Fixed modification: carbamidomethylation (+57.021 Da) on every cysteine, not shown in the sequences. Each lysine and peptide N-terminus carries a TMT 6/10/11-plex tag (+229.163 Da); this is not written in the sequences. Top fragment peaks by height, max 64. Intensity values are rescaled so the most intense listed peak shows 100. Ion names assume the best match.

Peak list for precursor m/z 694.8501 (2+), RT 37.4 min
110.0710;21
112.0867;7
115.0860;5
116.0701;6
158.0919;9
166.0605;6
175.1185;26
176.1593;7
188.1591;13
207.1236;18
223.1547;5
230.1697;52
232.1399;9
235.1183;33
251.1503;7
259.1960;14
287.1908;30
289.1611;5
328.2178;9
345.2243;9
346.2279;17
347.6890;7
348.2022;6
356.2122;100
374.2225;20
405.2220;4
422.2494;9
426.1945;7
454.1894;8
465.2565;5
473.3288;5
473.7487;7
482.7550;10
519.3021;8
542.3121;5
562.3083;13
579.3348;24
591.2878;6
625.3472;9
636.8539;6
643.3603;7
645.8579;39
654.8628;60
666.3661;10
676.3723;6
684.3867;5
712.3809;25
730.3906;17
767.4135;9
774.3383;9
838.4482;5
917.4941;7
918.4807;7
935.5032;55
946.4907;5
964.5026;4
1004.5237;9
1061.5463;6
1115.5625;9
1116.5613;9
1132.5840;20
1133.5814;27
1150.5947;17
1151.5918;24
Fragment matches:
- 175.1185: y1 +R
- 232.1399: y2 +G
- 345.2243: y3 +L
- 579.3348: y5 +PH
- 666.3661: y6 +S
- 767.4135: y7 +T
- 838.4482: y8 +A
- 935.5032: y9 +P
- 287.1908: b1 +G
- 454.1894: b2 +S[Phospho]
- 158.0919: y1-NH3
- 465.2565: y4-NH3
- 562.3083: y5-NH3
- 917.4941: y9-H2O
- 918.4807: y9-NH3
- 1004.5237: y10-H3PO4
- 356.2122: b2-H3PO4
- 625.3472: b5-H3PO4
- 712.3809: b6-H3PO4
- 946.4907: b8-H3PO4
- 473.7487: b8-H3PO4++
- 259.1960: a1
- 426.1945: a2
- 645.8579: parent-H3PO4++
- 207.1236: internal PH-CO
- 223.1547: internal HL-CO
- 235.1183: internal PH
- 251.1503: internal HL
- 348.2022: internal PHL
- 405.2220: internal PHLG
- 591.2878: internal PATSPH
- 110.0710: imm. H
- 112.0867: imm. R-NH3
- 230.1697: whole tag
Best hit: GS[Phospho]PATSPHLGR - confident, 99%
Modified residues: phosphorylation on S2; Molecular formula: C53[13C]4H95N17[15N]O20P; Calculated mass: 1387.6812 Da; Explained intensity: 63%; Organism: Homo sapiens; Precursor neutral mass: 1387.686 Da

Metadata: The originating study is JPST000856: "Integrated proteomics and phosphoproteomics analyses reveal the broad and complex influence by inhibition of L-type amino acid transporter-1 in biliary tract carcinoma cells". The origin of the sample is Homo sapiens. Recorded for this sample: strain: KKU-100; material: biliary tract cancer cells; extract: IMAC phosphopeptide enrichment. Protease: trypsin. Spectrometer: Q Exactive.